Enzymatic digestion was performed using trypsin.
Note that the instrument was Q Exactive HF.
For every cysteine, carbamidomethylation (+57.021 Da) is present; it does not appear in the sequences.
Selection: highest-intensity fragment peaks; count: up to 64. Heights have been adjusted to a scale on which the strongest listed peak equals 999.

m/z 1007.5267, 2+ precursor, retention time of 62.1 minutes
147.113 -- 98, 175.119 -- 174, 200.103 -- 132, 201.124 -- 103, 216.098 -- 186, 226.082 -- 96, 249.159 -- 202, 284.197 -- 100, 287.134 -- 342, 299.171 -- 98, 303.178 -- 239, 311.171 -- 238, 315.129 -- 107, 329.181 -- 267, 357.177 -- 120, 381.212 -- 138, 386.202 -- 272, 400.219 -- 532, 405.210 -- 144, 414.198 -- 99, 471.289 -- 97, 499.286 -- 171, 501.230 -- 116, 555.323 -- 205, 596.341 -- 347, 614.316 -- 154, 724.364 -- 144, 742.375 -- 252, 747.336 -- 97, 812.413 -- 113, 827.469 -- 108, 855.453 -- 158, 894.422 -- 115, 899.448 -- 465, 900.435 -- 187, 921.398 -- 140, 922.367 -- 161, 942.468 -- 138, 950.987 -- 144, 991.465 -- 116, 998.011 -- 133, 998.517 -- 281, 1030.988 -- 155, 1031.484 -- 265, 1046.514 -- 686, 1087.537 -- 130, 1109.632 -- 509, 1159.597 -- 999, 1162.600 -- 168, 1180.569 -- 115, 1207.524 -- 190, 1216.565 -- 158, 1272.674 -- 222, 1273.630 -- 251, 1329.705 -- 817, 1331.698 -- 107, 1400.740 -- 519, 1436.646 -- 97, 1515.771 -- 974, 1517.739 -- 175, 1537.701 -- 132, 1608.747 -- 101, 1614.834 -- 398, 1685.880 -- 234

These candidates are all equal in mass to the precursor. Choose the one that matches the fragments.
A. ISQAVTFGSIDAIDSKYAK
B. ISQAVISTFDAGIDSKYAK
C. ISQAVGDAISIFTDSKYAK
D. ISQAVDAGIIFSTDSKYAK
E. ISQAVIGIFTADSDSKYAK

The answer is D, ISQAVDAGIIFSTDSKYAK. Matches among the b and y ions: 11 for A, 11 for B, 16 for C, 21 for D and 11 for E.

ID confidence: 0.99
Labelled peaks:
y1: 147.113
y3: 381.212
y5: 596.341
y7: 812.413
y8: 899.448
y9: 1046.514
y10: 1159.597
y11: 1272.674
y12: 1329.705
y13: 1400.740
y14: 1515.771
y15: 1614.834
y16: 1685.880
y18(2+): 950.987
b2: 201.124
b3: 329.181
b4: 400.219
b5: 499.286
b6: 614.316
b8: 742.375
b9: 855.453
y18-NH3(2+): 942.468
b3-H2O: 311.171
b8-H2O: 724.364
a5: 471.289
p-H2O(2+): 998.517
internal-QA: 200.103
internal-SQ: 216.098
internal-GII: 284.197
internal-SQA: 287.134
internal-QAV: 299.171
internal-AVDA: 357.177
internal-SQAV: 386.202
internal-QAVD: 414.198